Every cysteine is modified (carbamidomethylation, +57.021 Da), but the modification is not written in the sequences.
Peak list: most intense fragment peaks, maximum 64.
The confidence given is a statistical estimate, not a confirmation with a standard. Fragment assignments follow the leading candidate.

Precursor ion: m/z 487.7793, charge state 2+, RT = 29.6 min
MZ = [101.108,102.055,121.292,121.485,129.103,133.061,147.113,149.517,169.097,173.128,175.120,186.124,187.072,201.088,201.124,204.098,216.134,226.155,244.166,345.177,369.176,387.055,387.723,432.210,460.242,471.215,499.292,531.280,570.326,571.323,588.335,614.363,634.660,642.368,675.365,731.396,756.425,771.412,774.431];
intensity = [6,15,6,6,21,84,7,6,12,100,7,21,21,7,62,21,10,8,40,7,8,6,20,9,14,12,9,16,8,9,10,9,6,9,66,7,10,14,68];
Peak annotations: y1+ (147.11) | y2+ (244.17) | y4+ (460.24) | y5+ (588.34) | y6+ (675.37) | y7+ (774.43) | y7++ (387.72) | b2+ (201.12) | b7+ (731.40) | y1-H2O+ (129.10) | y2-H2O+ (226.16) | y5-H2O+ (570.33) | y7-H2O+ (756.43) | a2+ (173.13) | internal SK (216.13) | internal KSE (345.18) | internal SKSE (432.21) | imm K (101.11) | imm E (102.06)
Possible peptides:
1. SLVSKSEPK	firm
Modifications: none
Chemical formula: C42H75N11O15
Intensity explained: 63%
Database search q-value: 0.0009
From protein: Cytochrome b-c1 complex subunit 2, mitochondrial (QCR2, P07257)
Position in protein: 214-222
Taxon: Saccharomyces cerevisiae
Neutral mass: 973.544 Da
Stretches of unproven order: S1-L2, S6-E7

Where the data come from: The specimen is from Saccharomyces cerevisiae. The study asks how assembly of respiratory complex IV and ATP synthase (complex V) is coordinated in yeast mitochondria, identifying the protein Mra1 as a brake on complex IV assembly. Mitochondria from wild-type and knockout yeast were analysed by complexome profiling (blue-native gel slices) and by differential label-free proteomics of triplicate mitochondrial preparations. Conditions of this sample: material: mitochondria. Enzyme used for proteolysis: trypsin. Data acquired on Orbitrap Exploris 480.